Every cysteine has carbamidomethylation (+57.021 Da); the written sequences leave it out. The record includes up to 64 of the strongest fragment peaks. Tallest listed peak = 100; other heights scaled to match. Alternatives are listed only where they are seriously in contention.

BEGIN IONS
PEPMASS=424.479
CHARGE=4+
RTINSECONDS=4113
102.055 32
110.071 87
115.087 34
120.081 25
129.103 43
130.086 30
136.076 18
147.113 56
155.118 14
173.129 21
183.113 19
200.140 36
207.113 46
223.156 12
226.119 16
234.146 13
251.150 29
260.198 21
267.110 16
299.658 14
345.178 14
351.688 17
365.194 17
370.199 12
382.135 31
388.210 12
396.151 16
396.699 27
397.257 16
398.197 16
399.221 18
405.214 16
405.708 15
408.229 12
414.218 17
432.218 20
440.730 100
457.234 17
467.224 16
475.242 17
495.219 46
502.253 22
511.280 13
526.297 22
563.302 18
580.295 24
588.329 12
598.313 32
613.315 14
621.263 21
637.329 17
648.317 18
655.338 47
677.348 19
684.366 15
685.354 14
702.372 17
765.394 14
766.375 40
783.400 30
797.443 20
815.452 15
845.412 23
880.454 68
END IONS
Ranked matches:
* NLHHLSLPQEEHLK: high
Modifications: none | Chemical formula: C75H119N23O22 | Monoisotopic mass: 1693.8900 Da | Share of listed intensity explained: 65% | Bonds covered: 10 of 13 | Source protein: Cytochrome oxidase assembly protein SHY1 (SHY1, P53266) | Residues: 191-204 | Protein's organism: Saccharomyces cerevisiae | Residues whose order the peaks leave open: N1-H3, L5-S6
Explained peaks: 102.055 [imm(E)]; 110.071 [imm(H)]; 129.103 [y1-H2O+]; 130.086 [y1-NH3+]; 147.113 [y1+]; 200.140 [a2+]; 223.156 [internal-LH-CO]; 226.119 [internal-PQ]; 251.150 [internal-LH]; 260.198 [y2+]; 267.110 [internal-EH]; 299.658 [b5-NH3++]; 351.688 [b6++]; 365.194 [b3+]; 388.210 [internal-LHH]; 396.151 [internal-EEH]; 397.257 [y3+]; 399.221 [b7-H2O++]; 408.229 [b7++]; 432.218 [y7-NH3++]; 440.730 [y7++]; 475.242 [internal-HHLS]; 502.253 [b4+]; 526.297 [y4+]; 588.329 [y10-H2O++]; 598.313 [b5-NH3+]; 621.263 [internal-PQEEH]; 637.329 [y5-H2O+]; 655.338 [y5+]; 684.366 [b6-H2O+]; 702.372 [b6+]; 765.394 [y6-H2O+]; 766.375 [y6-NH3+]; 783.400 [y6+]; 797.443 [b7-H2O+]; 815.452 [b7+]; 880.454 [y7+]

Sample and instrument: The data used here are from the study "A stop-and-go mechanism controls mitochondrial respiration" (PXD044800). Sample species: Saccharomyces cerevisiae. Mitochondria solubilised in digitonin for blue-native PAGE slices, or in Laemmli buffer for SDS-PAGE sections; in-gel tryptic digestion; nano-LC C18 reversed phase; Orbitrap Exploris 480, positive mode, data-dependent HCD MS/MS, label-free. Sample conditions: material: mitochondria. Protease used: trypsin. Mass spectrometer used: Orbitrap Exploris 480.